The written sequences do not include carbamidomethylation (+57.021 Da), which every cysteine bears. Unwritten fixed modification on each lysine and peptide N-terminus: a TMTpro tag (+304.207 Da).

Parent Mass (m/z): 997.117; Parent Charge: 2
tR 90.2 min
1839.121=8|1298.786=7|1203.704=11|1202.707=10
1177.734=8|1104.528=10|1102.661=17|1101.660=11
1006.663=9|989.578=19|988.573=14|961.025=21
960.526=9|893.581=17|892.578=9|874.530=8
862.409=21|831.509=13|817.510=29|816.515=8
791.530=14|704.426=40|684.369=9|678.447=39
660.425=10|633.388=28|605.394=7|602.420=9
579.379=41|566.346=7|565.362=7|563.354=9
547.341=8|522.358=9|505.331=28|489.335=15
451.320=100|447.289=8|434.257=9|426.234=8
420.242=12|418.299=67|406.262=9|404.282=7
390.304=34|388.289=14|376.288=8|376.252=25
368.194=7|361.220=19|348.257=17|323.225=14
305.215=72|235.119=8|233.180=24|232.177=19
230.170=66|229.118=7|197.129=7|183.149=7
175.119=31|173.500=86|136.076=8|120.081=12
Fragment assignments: y1 +K = 451.320 | y2 +Q = 579.379 | y3 +V = 678.447 | y4 +I = 791.530 | y5 +T = 892.578 | b1 +L = 418.299 | b2 +S = 505.331 | b3 +Q = 633.388 | b4 +A = 704.426 | b5 +L = 817.510 | b6 +G = 874.530 | b7 +N = 988.573 | b8 +I = 1101.660 | b9 +T = 1202.707 | a1 = 390.304 | a3 = 605.394 | tag ion = 305.215 | b9 13C = 1203.704
Putative peptide: LSQALGNITIVQK (prob. 99%)
Molecular formula: C77[13C]14H159N19[15N]4O25; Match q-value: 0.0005; Observed mass: 1992.219 Da; Order not fixed by the main ion series: none

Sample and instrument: Material from Rattus norvegicus was analysed. The sample: material: whole brain. Protease: trypsin. How were the spectra acquired? On Orbitrap Fusion, using HCD.